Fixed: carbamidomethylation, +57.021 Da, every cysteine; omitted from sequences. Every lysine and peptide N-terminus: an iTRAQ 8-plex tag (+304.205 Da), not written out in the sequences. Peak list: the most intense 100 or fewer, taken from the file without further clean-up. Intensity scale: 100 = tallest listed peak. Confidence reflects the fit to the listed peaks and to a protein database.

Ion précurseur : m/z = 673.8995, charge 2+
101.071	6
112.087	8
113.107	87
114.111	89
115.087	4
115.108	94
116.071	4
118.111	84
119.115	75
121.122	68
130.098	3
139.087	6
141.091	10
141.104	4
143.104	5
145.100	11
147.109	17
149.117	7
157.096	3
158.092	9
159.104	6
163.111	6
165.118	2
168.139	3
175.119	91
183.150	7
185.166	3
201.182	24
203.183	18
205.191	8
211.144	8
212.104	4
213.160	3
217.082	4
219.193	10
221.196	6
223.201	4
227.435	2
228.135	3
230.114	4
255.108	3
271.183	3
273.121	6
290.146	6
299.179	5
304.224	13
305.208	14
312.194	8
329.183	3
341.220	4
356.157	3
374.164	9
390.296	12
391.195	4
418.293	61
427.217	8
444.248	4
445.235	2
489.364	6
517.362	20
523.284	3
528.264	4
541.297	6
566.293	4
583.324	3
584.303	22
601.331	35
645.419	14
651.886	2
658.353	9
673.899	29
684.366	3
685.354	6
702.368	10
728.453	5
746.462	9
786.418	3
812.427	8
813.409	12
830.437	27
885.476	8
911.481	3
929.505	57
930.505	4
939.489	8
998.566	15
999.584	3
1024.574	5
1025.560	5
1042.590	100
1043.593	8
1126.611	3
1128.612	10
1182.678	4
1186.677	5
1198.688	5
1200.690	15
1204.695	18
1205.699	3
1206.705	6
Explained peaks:
* 175.12 = y1
* 290.15 = y2
* 391.20 = y3
* 601.33 = y5
* 702.37 = y6
* 830.44 = y7
* 929.51 = y8
* 418.29 = b1
* 517.36 = b2
* 645.42 = b3
* 746.46 = b4
* 158.09 = y1-NH3
* 273.12 = y2-NH3
* 374.16 = y3-NH3
* 583.32 = y5-H2O
* 584.30 = y5-NH3
* 684.37 = y6-H2O
* 685.35 = y6-NH3
* 812.43 = y7-H2O
* 813.41 = y7-NH3
* 911.48 = y8-H2O
* 728.45 = b4-H2O
* 390.30 = a1
* 489.36 = a2
* 673.90 = prec++
* 183.15 = int PL-CO
* 211.14 = int PL
* 212.10 = int QT-H2O
* 217.08 = int TD
* 228.14 = int VQ
* 230.11 = int QT
* 312.19 = int TPL
* 329.18 = int VQT
* 427.22 = int PLTD
* 101.07 = imm. Q
* 112.09 = imm. R-NH3
* 113.11 = reporter ion
* 114.11 = reporter ion
* 115.11 = reporter ion
* 118.11 = reporter ion
* 119.12 = reporter ion
* 121.12 = reporter ion
* 930.51 = y8 M+1
Possible sequences:
  LVQTPLTDR [0.99]
PTMs: only the fixed ones | Molecular formula: C52[13C]7H103N16[15N]O18 | Calculated mass: 1345.7872 Da | Precursor mass error: -2.1 ppm | Intensity explained: 69%

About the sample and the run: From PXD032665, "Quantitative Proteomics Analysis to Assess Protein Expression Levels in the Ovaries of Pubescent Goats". Material from Capra hircus was analysed. Sample conditions: strain: Anhui white goat; material: ovary; itraq mix: prepubertal and pubertal ovaries. The digestion used trypsin. Acquired on Q Exactive HF.